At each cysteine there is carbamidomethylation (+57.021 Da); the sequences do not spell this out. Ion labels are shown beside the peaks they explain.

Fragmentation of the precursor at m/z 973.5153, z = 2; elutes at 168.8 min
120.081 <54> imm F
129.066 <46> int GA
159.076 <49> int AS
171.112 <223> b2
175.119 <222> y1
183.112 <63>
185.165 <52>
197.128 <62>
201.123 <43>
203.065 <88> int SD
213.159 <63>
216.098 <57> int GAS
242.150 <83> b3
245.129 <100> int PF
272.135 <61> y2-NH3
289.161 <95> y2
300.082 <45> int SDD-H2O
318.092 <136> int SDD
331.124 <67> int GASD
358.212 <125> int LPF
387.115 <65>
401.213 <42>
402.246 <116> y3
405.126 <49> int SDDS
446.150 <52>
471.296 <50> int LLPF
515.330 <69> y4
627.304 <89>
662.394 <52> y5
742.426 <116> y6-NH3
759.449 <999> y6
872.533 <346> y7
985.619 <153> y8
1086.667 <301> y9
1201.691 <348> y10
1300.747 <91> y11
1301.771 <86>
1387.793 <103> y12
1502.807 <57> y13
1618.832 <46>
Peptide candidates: {"IGASDDSVDTLLPFLLNR": "99%"}
Modifications: none; Chemical formula: C86H140N22O29; Monoisotopic mass: 1945.0157 Da; Error: +0.2 ppm; Bond coverage: 15 of 17; Organism: Proteus mirabilis; Measured neutral mass: 1945.016 Da; Residues the ladder does not order: I1-G2, S4-D5

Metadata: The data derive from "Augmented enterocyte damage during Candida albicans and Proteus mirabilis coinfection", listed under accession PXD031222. The study's record names Candida albicans and Proteus mirabilis HI4320. Sample details: strain: HI4320; medium: KBM cell culture medium; treatment: none (unconditioned medium); time: 5 h. The enzyme used for digestion was trypsin. MS/MS acquired on Q Exactive HF.